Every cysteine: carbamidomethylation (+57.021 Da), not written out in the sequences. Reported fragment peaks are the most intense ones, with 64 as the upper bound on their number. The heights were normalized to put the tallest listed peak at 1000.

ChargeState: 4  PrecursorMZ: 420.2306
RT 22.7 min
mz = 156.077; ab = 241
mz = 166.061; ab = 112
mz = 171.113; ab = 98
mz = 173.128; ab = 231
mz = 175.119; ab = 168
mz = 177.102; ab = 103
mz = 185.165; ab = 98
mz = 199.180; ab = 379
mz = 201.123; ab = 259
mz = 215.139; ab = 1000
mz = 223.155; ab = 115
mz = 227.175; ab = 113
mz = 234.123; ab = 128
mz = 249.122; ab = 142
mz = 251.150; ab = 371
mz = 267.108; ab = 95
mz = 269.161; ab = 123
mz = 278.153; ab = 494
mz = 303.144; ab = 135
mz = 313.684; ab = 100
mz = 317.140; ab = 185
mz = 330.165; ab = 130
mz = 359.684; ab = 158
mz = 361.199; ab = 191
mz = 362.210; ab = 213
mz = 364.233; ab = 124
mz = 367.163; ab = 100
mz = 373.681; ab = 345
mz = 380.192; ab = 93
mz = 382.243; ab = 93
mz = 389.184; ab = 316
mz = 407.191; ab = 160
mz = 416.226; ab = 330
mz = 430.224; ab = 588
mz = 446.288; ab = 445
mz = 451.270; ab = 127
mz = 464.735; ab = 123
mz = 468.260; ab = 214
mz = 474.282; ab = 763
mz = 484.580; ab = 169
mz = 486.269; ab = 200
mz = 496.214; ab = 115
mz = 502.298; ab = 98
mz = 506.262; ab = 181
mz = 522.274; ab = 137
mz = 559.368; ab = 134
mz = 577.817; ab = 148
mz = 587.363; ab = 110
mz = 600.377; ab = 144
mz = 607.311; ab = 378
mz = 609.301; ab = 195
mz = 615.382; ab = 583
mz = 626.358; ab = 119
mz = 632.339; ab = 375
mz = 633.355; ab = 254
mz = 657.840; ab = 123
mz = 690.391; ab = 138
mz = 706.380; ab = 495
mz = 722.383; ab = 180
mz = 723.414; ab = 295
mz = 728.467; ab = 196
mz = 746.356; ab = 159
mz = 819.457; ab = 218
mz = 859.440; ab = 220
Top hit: LLHEATGHIVTVEMK - very high
Modifications: none
Monoisotopic mass: 1676.8920 Da
Precursor error: +0.8 ppm
Matched intensity: 32%
Backbone bonds with an ion: 10 of 14
Fragment assignments:
a2 199.180
b2 227.175
y2 278.153
TVE internal 330.165
b3 364.233
LHE internal 380.192
y3-H2O 389.184
y3 407.191
b8++ 430.224
y13+++ 484.580
y4 506.262
y14+++ 522.274
b11-H2O++ 577.817
y5 607.311
y12++ 657.840
y6 706.380
b7 722.383
y7 819.457
b8 859.440
Likely interfering peptide: RFGLLPTQKPPQKY [z=4] - b3 361.199, b4 474.282, b5 587.363, y5 632.339

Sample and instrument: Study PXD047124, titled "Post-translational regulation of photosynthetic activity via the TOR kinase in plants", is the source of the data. The sample under study is from Nicotiana benthamiana. The study asks how TOR kinase regulates the chloroplast ppGpp synthase RSH3. Proteomic runs in Nicotiana benthamiana leaves test proximity labelling of proteins by TurboID-LST8 against a TurboID-YFP control (with or without co-expressed RSH3-GFP, 30 min or 2 h biotin). They also map phosphosites on immunoprecipitated RSH3 N-terminal region-GFP after TOR inhibition with AZD-8055 or a mock control. Recorded for this sample: material: leaf; treatment: AZD-8055 (TOR inhibitor); dose: 10 µM. Digestion was done with trypsin. For these measurements the instrument was Q Exactive and fragmentation was done by HCD.